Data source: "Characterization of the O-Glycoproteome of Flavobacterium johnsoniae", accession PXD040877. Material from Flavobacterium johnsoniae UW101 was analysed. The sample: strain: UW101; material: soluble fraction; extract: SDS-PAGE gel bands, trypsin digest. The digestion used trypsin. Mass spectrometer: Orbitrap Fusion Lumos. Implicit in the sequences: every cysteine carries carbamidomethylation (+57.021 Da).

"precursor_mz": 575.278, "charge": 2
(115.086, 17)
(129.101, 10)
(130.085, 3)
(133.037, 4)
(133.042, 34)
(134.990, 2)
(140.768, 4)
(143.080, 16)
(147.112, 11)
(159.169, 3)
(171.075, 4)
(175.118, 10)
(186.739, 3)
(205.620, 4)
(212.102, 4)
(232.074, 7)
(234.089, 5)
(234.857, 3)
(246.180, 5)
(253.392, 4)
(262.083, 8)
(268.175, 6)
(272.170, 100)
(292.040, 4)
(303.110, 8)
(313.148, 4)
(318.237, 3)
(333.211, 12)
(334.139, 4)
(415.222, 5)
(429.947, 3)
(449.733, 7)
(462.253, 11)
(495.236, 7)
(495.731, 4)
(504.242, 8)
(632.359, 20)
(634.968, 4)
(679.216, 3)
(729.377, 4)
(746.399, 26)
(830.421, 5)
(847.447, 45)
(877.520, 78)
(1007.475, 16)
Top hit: AACTNGIESVK [very high]
Modifications: only the fixed ones | Share of listed intensity explained: 52% | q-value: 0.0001 | Neutral mass: 1148.541 Da | Residues the ladder does not order: G6-I7
Fragment matches:
115.086 a2
129.101 y1-H2O
130.085 y1-NH3
133.042 imm(C(cam))
143.080 b2
147.112 y1
232.074 AC internal
234.089 CT-CO internal
246.180 y2
262.083 CT internal
303.110 b3
333.211 y3
415.222 y8-H2O++
462.253 y4
495.236 y9-H2O++
495.731 y9-NH3++
504.242 y9++
632.359 y6
729.377 y7-NH3
746.399 y7
830.421 y8-NH3
847.447 y8
1007.475 y9